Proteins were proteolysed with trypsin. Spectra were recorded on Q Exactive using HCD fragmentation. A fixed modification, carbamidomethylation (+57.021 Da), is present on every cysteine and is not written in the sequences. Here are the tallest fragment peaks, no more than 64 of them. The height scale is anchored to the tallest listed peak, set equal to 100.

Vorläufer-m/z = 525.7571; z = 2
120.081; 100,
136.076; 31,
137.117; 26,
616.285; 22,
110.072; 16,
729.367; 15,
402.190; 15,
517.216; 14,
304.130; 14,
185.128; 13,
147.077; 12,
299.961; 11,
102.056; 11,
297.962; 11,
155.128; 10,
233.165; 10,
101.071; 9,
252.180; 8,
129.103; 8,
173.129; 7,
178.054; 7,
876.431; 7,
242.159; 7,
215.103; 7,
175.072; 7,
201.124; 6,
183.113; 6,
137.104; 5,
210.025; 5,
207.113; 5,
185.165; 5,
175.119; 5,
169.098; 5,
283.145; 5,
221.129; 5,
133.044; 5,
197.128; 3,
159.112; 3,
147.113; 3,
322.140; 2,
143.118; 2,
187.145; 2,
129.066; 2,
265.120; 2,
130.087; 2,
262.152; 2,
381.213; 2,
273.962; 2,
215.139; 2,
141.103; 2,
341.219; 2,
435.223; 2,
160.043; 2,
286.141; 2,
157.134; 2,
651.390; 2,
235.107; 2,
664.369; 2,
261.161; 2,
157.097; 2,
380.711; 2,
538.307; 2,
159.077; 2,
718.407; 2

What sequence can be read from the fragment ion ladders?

Converting the precursor at m/z 525.7571 (2+) to neutral mass gives 1049.500 Da.

Starting from water plus a proton (19.018), the y series reads from the C-terminus:
y1 155.128: +136.110 = K(+8.01)
y2 242.159: +87.031 = S
y3 402.190: +160.031 = C(+57.02)
y4 517.216: +115.026 = D
y5 616.285: +99.069 = V
y6 729.367: +113.082 = L/I
y7 876.431: +147.064 = F
Step from the last y ion to MH+: 174.08 = a mass that would fit S + S

Reading the b ions from the N-terminus, with a proton (1.007) as the start:
b2 175.072: +174.065 = a mass that would fit S + S
b3 322.140: +147.068 = F
b4 435.223: +113.083 = L/I

Sequence with mass gaps: (174.065 Da)FLVDCSK[Label:13C(6)15N(2)]. I and L are not distinguished.

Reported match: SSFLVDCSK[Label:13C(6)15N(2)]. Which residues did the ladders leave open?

SS weighs 174.064, for the gap of 174.065.
The whole peptide comes to 1049.494 Da, against 1049.500 measured.

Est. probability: 0.99
Fragment annotation:
155.128: y1
242.159: y2
402.190: y3
517.216: y4
616.285: y5
729.367: y6
876.431: y7
175.072: b2
322.140: b3
435.223: b4
137.117: y1-H2O
304.130: b3-H2O
147.077: a2
207.113: internal SF-CO
215.103: internal VD
233.165: internal FL-CO
235.107: internal SF
261.161: internal FL
120.081: immonium F
133.044: immonium C(cam)